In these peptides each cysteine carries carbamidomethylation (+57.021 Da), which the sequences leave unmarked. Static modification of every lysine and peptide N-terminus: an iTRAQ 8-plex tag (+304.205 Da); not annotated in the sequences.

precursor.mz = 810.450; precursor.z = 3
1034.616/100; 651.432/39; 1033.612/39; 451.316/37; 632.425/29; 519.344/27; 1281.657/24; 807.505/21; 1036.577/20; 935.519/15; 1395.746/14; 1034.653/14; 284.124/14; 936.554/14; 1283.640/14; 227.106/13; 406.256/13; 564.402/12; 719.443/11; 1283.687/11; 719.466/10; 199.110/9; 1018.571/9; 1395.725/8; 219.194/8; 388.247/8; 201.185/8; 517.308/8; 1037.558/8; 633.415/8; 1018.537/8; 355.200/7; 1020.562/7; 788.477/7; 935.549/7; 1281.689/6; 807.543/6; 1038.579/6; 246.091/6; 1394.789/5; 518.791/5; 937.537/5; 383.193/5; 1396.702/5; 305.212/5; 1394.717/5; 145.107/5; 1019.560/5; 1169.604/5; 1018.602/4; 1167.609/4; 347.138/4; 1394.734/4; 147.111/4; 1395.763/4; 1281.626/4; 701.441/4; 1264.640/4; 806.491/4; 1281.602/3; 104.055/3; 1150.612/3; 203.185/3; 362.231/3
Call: TILSSETMNIP[Oxidation]DGVSIK
How sure: more likely than not
Alternatives: TILSSETM[Oxidation]NIPDGVSIK - less likely
The site of the modification is ambiguous.
Precursor neutral mass: 2428.328 Da
Assigned peaks for the first candidate: 451.316 is y1 +K | 564.402 is y2 +I | 651.432 is y3 +S | 406.256 is b1 +T | 519.344 is b2 +I | 632.425 is b3 +L | 719.466 is b4 +S | 806.491 is b5 +S | 935.549 is b6 +E | 1036.577 is b7 +T | 1167.609 is b8 +M | 1281.657 is b9 +N | 1394.734 is b10 +I | 633.415 is y3-H2O | 701.441 is b4-H2O | 788.477 is b5-H2O | 1018.571 is b7-H2O | 1264.640 is b9-NH3 | 347.138 is internal TMN | 104.055 is imm(M) | 305.212 is tag ion

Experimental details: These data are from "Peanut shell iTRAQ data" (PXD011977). The analysed material came from Arachis hypogaea. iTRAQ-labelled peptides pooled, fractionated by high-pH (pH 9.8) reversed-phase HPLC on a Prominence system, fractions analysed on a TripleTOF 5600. The sample: run type: fraction series; material: shell; extract: high-pH reversed-phase peptide fraction; itraq channels: mixed treatment conditions. Protease: trypsin. Tandem mass spectra were obtained on TripleTOF 5600.